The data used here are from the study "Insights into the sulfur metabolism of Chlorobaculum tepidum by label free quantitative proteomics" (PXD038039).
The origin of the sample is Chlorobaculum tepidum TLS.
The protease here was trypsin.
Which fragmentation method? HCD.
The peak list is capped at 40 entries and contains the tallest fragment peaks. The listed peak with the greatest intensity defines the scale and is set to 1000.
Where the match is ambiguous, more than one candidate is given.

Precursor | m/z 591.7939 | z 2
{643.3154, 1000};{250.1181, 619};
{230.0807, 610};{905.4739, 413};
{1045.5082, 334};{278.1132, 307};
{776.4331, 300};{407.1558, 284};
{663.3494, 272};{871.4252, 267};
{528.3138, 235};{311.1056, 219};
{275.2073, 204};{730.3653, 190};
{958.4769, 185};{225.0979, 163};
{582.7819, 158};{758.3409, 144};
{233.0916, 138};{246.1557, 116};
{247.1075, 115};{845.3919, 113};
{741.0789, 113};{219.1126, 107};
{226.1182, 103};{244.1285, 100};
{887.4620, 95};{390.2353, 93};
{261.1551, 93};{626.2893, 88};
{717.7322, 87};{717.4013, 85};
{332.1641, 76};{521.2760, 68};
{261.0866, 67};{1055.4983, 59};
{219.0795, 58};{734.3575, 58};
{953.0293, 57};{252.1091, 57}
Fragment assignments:
  275.2073 y2 +KK
  390.2353 y3 +D
  521.2760 y4 +M
  663.3494 y6 +AA
  776.4331 y7 +I
  905.4739 y8 +E
  278.1132 b2 +NY
  407.1558 b3 +E
  887.4620 y8-H2O
  261.0866 b2-NH3
  250.1181 a2
Ranked matches:
* NYEIAAMDKK (very high)
PTMs: none
Formula: C51H83N13O17S
From protein: Large ribosomal subunit protein uL29 (rpmC, Q8KAI0)
Position in protein: 3-12
Residues the ladder does not order: N1-Y2